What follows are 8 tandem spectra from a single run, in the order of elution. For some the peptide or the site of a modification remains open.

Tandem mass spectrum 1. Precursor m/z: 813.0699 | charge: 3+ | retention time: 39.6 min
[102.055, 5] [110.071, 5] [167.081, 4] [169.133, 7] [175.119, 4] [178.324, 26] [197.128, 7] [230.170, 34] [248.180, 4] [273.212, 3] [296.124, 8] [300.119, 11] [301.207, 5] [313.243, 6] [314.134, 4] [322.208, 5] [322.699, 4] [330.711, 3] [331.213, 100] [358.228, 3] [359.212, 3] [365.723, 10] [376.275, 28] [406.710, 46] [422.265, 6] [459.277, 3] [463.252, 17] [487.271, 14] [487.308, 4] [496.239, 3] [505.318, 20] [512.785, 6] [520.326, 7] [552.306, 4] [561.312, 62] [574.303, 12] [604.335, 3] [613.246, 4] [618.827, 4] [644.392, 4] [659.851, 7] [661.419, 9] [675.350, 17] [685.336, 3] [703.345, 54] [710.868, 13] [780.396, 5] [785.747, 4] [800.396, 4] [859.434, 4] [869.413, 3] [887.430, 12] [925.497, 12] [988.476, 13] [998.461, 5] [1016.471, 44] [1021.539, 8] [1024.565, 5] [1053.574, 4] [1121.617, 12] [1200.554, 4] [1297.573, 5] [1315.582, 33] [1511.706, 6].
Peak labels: 376.275 (y1), 505.318 (y2), 661.419 (y3), 331.213 (y3^2), 301.207 (b1), 358.228 (b2), 487.271 (b3), 574.303 (b4), 703.345 (b5), 800.396 (b6), 887.430 (b7), 1016.471 (b8), 1200.554 (b10), 1315.582 (b11), 1511.706 (b13), 487.308 (y2-H2O), 644.392 (y3-NH3), 322.208 (y3-H2O^2), 322.699 (y3-NH3^2), 685.336 (b5-H2O), 869.413 (b7-H2O), 998.461 (b8-H2O), 1297.573 (b11-H2O), 273.212 (a1), 459.277 (a3), 675.350 (a5), 859.434 (a7), 988.476 (a8), 169.133 (int. PV-CO), 197.128 (int. PV), 296.124 (int. SEP-H2O), 300.119 (int. PSD), 314.134 (int. SEP), 496.239 (int. PSDPV), 613.246 (int. PSEPSD), 102.055 (imm(E)), 230.170 (cleaved tag)
Sequence: (tmt)-AGESEPSEPSDPVLC(mmts)REK(tmt) at M+3
Certainty: 99%
Close rivals: n/a
Calculated monoisotopic mass: 2433.1922 Da; Bond coverage: 14 of 17; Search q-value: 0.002

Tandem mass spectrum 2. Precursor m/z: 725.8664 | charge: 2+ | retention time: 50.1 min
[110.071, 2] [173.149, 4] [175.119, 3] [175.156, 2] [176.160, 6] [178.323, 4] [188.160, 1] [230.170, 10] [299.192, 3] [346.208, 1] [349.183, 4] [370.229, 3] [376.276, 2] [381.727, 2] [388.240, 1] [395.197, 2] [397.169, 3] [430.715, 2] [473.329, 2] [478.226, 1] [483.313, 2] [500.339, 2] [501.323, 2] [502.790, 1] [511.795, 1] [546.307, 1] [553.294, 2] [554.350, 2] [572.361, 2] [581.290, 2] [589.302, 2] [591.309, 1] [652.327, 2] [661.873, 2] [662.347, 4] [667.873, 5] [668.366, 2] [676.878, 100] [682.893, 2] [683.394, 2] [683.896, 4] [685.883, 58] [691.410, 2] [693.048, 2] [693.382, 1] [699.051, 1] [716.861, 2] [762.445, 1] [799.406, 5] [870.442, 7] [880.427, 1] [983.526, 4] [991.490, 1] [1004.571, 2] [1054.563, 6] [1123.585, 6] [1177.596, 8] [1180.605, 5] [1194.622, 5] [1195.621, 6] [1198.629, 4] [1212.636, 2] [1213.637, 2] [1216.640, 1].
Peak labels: 175.119 (y1), 349.183 (y3), 397.169 (b1), 581.290 (b3), 652.327 (b4), 395.197 (b5^2), 430.715 (b6^2), 370.229 (b2-H3PO4), 483.313 (b3-H3PO4), 554.350 (b4-H3PO4), 691.410 (b5-H3PO4), 346.208 (b5-H3PO4^2), 762.445 (b6-H3PO4), 381.727 (b6-H3PO4^2), 553.294 (a3), 716.861 (parent-NH3^2), 110.071 (imm(H)), 230.170 (cleaved tag)
Sequence: (tmt)-S(ph)ALAHALQSSR at M+1
Certainty: 35%
Close rivals: n/a

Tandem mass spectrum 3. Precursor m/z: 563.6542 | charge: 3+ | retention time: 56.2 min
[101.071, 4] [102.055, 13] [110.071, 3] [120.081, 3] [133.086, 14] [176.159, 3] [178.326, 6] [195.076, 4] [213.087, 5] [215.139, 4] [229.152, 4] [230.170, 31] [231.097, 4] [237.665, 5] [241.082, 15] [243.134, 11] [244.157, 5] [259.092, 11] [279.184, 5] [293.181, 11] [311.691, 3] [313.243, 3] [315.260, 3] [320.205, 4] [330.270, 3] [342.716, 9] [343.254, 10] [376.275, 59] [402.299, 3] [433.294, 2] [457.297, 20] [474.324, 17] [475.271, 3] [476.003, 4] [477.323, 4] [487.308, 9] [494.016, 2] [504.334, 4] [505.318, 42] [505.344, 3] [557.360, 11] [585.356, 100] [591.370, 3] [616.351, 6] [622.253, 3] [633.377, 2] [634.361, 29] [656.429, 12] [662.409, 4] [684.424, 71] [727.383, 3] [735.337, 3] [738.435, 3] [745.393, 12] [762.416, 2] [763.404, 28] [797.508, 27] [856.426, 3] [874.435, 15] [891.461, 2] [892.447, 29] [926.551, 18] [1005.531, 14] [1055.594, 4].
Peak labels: 376.275 (y1), 505.318 (y2), 634.361 (y3), 763.404 (y4), 892.447 (y5), 1005.531 (y6), 343.254 (b1), 457.297 (b2), 585.356 (b3), 684.424 (b4), 797.508 (b5), 926.551 (b6), 1055.594 (b7), 487.308 (y2-H2O), 616.351 (y3-H2O), 745.393 (y4-H2O), 874.435 (y5-H2O), 315.260 (a1), 557.360 (a3), 656.429 (a4), 215.139 (int. LE-CO), 231.097 (int. EE-CO), 241.082 (int. EE-H2O), 243.134 (int. LE), 259.092 (int. EE), 101.071 (imm(Q)), 102.055 (imm(E)), 230.170 (cleaved tag)
Sequence: (tmt)-LNQVLEEEQ(deam)K(tmt)
Certainty: 99%
Close rivals: n/a
Calculated monoisotopic mass: 1687.9398 Da; Bond coverage: 9 of 9; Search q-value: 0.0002

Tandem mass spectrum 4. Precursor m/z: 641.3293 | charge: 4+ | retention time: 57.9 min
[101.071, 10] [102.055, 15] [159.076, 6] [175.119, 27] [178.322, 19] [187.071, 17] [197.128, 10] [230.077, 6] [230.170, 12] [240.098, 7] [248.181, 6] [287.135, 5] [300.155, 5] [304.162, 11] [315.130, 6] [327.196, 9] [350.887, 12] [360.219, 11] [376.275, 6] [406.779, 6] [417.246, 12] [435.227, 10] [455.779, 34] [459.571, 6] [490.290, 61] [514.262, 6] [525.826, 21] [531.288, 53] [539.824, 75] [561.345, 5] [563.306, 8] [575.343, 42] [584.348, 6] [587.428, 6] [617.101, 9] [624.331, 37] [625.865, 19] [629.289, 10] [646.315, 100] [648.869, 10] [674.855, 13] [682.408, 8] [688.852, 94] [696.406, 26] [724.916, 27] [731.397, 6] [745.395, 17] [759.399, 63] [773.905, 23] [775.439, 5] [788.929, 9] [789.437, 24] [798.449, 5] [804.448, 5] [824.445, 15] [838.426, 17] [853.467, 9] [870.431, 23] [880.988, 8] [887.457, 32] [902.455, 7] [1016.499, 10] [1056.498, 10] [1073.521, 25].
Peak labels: 175.119 (y1), 304.162 (y2), 417.246 (y3), 531.288 (y4), 646.315 (y5), 759.399 (y6), 887.457 (y7), 1016.499 (y8), 1073.521 (y9), 587.428 (b1), 455.779 (b4^2), 624.331 (b7^2), 688.852 (b8^2), 459.571 (b8^3), 745.395 (b9^2), 773.905 (b10^2), 838.426 (b11^2), 902.455 (b12^2), 287.135 (y2-NH3), 514.262 (y4-NH3), 629.289 (y5-NH3), 870.431 (y7-NH3), 435.227 (y7-H2O^2), 1056.498 (y9-NH3), 490.290 (b5-H3PO4^2), 539.824 (b6-H3PO4^2), 575.343 (b7-H3PO4^2), 696.406 (b9-H3PO4^2), 724.916 (b10-H3PO4^2), 789.437 (b11-H3PO4^2), 853.467 (b12-H3PO4^2), 159.076 (int. AD-CO), 187.071 (int. AD), 230.077 (int. DN), 300.155 (int. VAE), 315.130 (int. GEQ), 101.071 (imm(Q)), 102.055 (imm(E)), 230.170 (cleaved tag)
Sequence: (tmt)-K(tmt)HADS(ph)VAELGEQIDNLQ(deam)R
Certainty: 90%
Close rivals: n/a
Calculated monoisotopic mass: 2561.2892 Da; Bond coverage: 13 of 17

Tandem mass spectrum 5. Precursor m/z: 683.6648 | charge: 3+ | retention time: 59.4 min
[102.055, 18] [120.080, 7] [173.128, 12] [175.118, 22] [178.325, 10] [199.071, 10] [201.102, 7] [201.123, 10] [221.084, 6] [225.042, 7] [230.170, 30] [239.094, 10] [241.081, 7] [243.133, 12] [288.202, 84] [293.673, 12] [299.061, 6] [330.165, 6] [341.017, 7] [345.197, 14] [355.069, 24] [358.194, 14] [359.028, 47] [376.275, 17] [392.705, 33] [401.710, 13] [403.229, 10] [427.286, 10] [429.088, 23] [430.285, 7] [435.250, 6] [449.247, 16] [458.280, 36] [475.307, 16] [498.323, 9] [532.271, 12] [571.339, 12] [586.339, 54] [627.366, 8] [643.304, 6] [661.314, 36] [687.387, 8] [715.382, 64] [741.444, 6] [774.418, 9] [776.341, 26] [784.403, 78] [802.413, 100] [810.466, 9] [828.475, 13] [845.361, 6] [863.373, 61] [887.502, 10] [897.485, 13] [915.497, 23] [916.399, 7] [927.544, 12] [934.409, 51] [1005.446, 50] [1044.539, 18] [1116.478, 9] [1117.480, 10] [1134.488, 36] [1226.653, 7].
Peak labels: 175.118 (y1), 288.202 (y2), 403.229 (y3), 532.271 (y4), 661.314 (y5), 776.341 (y6), 863.373 (y7), 934.409 (y8), 1005.446 (y9), 1134.488 (y10), 345.197 (b1), 458.280 (b2), 586.339 (b3), 715.382 (b4), 802.413 (b5), 915.497 (b6), 1044.539 (b7), 643.304 (y5-H2O), 845.361 (y7-H2O), 916.399 (y8-H2O), 1116.478 (y10-H2O), 784.403 (b5-H2O), 897.485 (b6-H2O), 430.285 (a2), 687.387 (a4), 774.418 (a5), 887.502 (a6), 173.128 (int. SI-CO), 201.123 (int. SI), 243.133 (int. IE), 330.165 (int. Q(deam)SI), 102.055 (imm(E)), 230.170 (cleaved tag), 1117.480 (y10-H2O 13C)
Sequence: (tmt)-DLQQ(deam)SIEAASDEEDLR
Certainty: 99%
Close rivals: n/a
Calculated monoisotopic mass: 2047.9749 Da; Bond coverage: 15 of 15; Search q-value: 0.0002

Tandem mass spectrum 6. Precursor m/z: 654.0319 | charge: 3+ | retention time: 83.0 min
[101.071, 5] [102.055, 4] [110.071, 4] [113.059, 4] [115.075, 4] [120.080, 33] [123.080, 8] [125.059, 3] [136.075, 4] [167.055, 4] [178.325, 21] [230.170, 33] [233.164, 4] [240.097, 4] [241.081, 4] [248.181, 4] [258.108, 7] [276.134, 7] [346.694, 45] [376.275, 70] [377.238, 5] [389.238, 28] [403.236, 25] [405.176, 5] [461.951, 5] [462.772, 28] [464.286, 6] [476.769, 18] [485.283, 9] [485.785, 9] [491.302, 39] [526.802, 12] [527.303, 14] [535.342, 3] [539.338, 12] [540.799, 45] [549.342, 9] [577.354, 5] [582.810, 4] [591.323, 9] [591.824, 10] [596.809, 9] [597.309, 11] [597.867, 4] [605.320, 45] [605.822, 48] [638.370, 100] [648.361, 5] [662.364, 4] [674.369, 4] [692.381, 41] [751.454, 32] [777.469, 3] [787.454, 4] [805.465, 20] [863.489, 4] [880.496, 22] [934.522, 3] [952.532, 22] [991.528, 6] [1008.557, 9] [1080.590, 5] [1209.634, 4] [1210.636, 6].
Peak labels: 376.275 (y1), 491.302 (y2), 638.370 (y3), 751.454 (y4), 880.496 (y5), 1008.557 (y6), 377.238 (b1), 577.354 (b2), 692.381 (b3), 346.694 (b3^2), 805.465 (b4), 403.236 (b4^2), 952.532 (b5), 476.769 (b5^2), 1080.590 (b6), 540.799 (b6^2), 1209.634 (b7), 605.320 (b7^2), 991.528 (y6-NH3), 674.369 (b3-H2O), 787.454 (b4-H2O), 934.522 (b5-H2O), 596.809 (b7-NH3^2), 777.469 (a4), 648.361 (parent-NH3^3), 240.097 (int. QE-H2O), 258.108 (int. QE), 276.134 (int. FQ), 405.176 (int. FQE), 101.071 (imm(Q)), 102.055 (imm(E)), 120.080 (imm(F)), 230.170 (cleaved tag), 597.309 (b7-NH3^2 13C), 605.822 (b7^2 13C), 1210.636 (b7 13C)
Sequence: (tmt)-FK(lac)DIFQEIFDK(tmt)
Certainty: 70%
Close rivals: n/a

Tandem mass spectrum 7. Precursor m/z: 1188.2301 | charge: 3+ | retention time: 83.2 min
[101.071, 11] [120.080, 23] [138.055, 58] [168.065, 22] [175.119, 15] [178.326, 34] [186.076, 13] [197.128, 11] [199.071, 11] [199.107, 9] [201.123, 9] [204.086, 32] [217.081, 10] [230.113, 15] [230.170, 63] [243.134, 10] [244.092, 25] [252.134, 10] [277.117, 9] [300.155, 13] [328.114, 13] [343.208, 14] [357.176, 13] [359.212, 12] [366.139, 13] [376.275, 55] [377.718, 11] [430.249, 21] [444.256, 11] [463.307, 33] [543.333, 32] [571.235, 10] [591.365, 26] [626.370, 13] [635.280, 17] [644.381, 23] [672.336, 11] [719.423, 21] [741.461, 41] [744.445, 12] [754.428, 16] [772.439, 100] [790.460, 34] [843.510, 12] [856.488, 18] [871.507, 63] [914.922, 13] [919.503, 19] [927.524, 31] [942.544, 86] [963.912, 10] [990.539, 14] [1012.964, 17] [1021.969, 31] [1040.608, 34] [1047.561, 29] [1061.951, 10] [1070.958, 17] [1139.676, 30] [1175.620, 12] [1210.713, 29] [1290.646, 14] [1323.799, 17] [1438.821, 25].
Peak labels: 175.119 (y1), 343.208 (y3), 444.256 (y4), 741.461 (y7), 856.488 (y8), 927.524 (y9), 1040.608 (y10), 1139.676 (y11), 1210.713 (y12), 1323.799 (y13), 1438.821 (y14), 635.280 (b8^2), 672.336 (b10-H3PO4^2), 963.912 (b15-H3PO4^2), 1070.958 (b17-H3PO4^2), 300.155 (int. DLA), 230.170 (cleaved tag)
Sequence: (tmt)-VRS(ph)TEEEEATES(ph)GTEVDLAVLADLALTPAR at M+1
Certainty: 30%
Close rivals: (tmt)-VRST(ph)EEEEATES(ph)GTEVDLAVLADLALTPAR at M+1 [20%]; (tmt)-VRS(ph)TEEEEATESGT(ph)EVDLAVLADLALTPAR at M+1 [15%]; (tmt)-VRST(ph)EEEEATESGT(ph)EVDLAVLADLALTPAR at M+1 [10%]

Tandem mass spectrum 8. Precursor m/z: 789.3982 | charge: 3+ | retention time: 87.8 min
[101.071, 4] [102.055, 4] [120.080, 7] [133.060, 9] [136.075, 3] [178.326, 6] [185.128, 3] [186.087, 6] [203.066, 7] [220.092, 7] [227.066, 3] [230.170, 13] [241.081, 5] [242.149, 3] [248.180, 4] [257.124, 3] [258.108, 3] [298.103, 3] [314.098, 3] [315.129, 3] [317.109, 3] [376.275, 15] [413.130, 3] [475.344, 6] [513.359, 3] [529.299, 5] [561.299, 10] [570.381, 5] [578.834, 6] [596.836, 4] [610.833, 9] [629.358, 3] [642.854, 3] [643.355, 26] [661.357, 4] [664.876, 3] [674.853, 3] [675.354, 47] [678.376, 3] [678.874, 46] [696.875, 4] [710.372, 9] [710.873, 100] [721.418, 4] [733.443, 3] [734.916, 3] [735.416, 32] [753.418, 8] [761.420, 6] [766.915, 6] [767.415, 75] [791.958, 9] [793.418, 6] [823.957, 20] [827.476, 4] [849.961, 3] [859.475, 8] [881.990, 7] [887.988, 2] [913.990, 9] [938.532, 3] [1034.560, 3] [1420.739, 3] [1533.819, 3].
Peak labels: 133.060 (y1), 220.092 (y2), 561.299 (b5^2), 610.833 (b6^2), 675.354 (b7^2), 1420.739 (b8), 710.873 (b8^2), 1533.819 (b9), 767.415 (b9^2), 823.957 (b10^2), 859.475 (b11^2), 887.988 (b12^2), 203.066 (y2-NH3), 317.109 (y3-H2O), 185.128 (int. AL), 186.087 (int. GQ), 242.149 (int. LAG), 257.124 (int. AGQ), 258.108 (int. QE), 315.129 (int. GQE), 101.071 (imm(Q)), 102.055 (imm(E)), 230.170 (cleaved tag)
Sequence: (tmt)-M(ox)K(tmt)EEEVEALLAGQEDSN
Certainty: 99%
Close rivals: n/a
Calculated monoisotopic mass: 2365.1725 Da; Bond coverage: 10 of 16; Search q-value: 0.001

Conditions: The sample originates from Mus musculus. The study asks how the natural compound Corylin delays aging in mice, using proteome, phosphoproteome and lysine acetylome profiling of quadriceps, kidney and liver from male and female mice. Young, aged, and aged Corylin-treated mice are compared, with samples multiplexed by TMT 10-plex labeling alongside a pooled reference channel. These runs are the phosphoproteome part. Sample details: strain: C57BL/6J; material: quadriceps muscle; extract: TiO2 phosphopeptide enrichment (acetyl-lysine flow-through); sex: female; mixed groups: young, aged, aged + Corylin, pooled reference. Enzyme used for proteolysis: trypsin. What were the spectra measured on? Orbitrap Fusion Lumos.